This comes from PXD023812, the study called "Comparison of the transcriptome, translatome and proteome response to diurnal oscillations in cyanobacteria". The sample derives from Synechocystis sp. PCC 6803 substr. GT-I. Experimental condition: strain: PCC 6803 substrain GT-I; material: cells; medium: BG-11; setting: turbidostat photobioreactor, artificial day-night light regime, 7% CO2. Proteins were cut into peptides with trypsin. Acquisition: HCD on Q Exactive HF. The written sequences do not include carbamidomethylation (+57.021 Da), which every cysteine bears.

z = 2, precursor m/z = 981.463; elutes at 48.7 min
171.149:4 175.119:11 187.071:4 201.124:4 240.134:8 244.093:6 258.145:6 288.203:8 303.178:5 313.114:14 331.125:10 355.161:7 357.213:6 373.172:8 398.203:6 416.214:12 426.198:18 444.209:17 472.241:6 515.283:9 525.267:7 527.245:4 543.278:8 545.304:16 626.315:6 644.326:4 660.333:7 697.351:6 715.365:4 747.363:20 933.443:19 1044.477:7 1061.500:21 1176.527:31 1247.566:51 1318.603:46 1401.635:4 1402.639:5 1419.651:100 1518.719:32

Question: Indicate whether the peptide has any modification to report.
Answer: No reportable modification.

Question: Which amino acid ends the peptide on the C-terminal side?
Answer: R, that is, arginine.

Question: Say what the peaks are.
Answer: 175.119 = y1, 288.203 = y2, 545.304 = y4, 660.333 = y5, 747.363 = y6, 933.443 = y7, 1061.500 = y8, 1176.527 = y9, 1247.566 = y10, 1318.603 = y11, 1419.651 = y12, 1518.719 = y13, 187.071 = b2, 244.093 = b3, 331.125 = b4, 444.209 = b5, 543.278 = b6, 644.326 = b7, 715.365 = b8, 1044.477 = y8-NH3, 1401.635 = y12-H2O, 313.114 = b4-H2O, 426.198 = b5-H2O, 525.267 = b6-H2O, 626.315 = b7-H2O, 697.351 = b8-H2O, 416.214 = a5, 515.283 = a6, 201.124 = int. SL, 240.134 = int. GSL-H2O, 258.145 = int. GSL, 357.213 = int. GSLV, 373.172 = int. DGSL, 1402.639 = y12-H2O iso1

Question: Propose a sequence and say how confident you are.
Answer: ADGSLVTAADQWSDQELR (99%)

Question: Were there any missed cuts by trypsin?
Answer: No, none.

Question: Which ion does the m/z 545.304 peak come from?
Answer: The peak at m/z 545.304 is the ion y4, which here means the last 4 residues (QELR), charge 1+.

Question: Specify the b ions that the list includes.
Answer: b2, b3, b4, b5, b6, b7 and b8.

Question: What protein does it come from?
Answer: Monophosphatase (sll1329, P74542), residues 55 to 72.